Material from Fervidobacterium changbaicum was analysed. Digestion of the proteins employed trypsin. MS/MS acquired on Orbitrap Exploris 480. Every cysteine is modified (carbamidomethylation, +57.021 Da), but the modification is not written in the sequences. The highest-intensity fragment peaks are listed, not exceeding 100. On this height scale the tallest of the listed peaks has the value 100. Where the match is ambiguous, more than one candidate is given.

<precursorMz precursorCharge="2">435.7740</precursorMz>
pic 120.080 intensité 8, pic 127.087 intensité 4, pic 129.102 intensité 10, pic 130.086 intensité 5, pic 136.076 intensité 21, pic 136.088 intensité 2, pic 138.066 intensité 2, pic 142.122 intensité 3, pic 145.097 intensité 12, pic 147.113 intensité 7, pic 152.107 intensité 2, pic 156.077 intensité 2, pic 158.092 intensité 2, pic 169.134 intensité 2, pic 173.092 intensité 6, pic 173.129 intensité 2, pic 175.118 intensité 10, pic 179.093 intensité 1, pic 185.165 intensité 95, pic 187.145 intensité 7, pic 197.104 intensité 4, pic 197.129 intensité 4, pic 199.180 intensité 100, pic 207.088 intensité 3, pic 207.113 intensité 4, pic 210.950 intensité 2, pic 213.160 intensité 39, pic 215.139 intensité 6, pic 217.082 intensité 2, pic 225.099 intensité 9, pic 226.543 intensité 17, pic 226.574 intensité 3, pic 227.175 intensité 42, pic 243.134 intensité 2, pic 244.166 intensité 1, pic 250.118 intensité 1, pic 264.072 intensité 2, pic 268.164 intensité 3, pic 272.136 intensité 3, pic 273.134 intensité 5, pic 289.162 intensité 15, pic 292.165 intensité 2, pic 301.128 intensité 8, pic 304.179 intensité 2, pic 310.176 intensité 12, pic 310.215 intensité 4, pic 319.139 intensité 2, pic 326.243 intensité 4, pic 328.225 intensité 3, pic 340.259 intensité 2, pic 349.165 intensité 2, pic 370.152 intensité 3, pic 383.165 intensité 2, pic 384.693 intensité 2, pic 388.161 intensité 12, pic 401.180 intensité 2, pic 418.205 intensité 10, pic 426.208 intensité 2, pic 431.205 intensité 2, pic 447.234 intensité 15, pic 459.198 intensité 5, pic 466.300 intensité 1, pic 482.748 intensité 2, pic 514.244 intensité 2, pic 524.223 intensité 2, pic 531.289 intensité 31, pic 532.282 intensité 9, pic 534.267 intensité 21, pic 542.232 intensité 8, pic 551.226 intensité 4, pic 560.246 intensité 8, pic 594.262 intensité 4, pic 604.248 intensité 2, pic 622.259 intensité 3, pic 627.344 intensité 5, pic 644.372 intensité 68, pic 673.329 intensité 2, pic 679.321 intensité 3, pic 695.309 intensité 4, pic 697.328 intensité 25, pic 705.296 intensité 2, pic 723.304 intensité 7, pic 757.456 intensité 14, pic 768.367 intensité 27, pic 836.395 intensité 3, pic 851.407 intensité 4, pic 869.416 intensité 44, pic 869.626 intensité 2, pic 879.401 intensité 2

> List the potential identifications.
LLLLENR
Probability correct: 99%
Also possible: none close

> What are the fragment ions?
a2 = 199.180, y5 = 644.372, b2 = 227.175, y4 = 531.289, y2 = 289.162, y6 = 757.456, y1 = 175.118, y3 = 418.205, y5-NH3 = 627.344, y2-NH3 = 272.136, b3 = 340.259, y1-NH3 = 158.092, y3-NH3 = 401.180
Looks chimeric with: LVLLTAYSHYK, 3+, precursor 436.58. Ions: y1 = 147.113, b2 = 213.160, y2 = 310.176, b3 = 326.243, y3 = 447.234, y4 = 534.267, y5 = 697.328, y6 = 768.367, y7 = 869.416